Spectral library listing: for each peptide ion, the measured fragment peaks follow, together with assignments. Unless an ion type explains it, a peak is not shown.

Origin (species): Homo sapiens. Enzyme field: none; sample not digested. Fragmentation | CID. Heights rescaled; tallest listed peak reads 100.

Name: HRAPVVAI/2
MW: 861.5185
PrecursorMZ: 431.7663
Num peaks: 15
132.101 2 y1
171.112 2 internal-VA
197.128 1 internal-PV
203.139 8 y2
281.166 2 b5²⁺
294.166 4 b2
302.206 2 y3
330.700 23 b6²⁺
357.215 1 b7-H2O²⁺
366.219 100 b7²⁺
498.326 2 y5
561.325 9 b5
569.366 3 y6
660.394 24 b6
731.432 11 b7
Est. probability: 0.99

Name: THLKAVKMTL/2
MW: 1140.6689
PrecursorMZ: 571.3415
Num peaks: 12
233.150 45 y2
239.114 100 b2
352.198 57 b3
455.270 50 b8²⁺
496.789 52 b9-H2O²⁺
505.796 78 b9²⁺
632.388 36 b6-H2O
650.397 41 b6
662.391 55 y6
778.496 40 b7
790.483 78 y7
903.567 91 y8
Est. probability: 0.99

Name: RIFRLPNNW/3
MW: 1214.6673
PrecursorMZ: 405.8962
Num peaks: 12
159.091 7 Imm-W
187.086 4 y1-H2O
205.097 27 y1
287.184 9 b4²⁺
319.138 3 y2
343.725 9 b5²⁺
417.259 5 b3
449.274 18 b7²⁺
497.289 13 b8-H2O²⁺
506.294 100 b8²⁺
521.774 2 y8-NH3²⁺
556.334 2 b4-NH3
Est. probability: 0.99

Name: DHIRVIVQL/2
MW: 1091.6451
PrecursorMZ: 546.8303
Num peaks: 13
242.149 10 y2-H2O
243.134 11 y2-NH3
253.093 8 b2
359.228 8 y3
366.177 6 b3
417.253 9 b7²⁺
472.277 18 b8-H2O²⁺
481.282 100 b8²⁺
489.316 7 y8²⁺
727.481 8 y6
734.432 34 b6
833.501 43 b7
840.562 12 y7
Est. probability: 0.99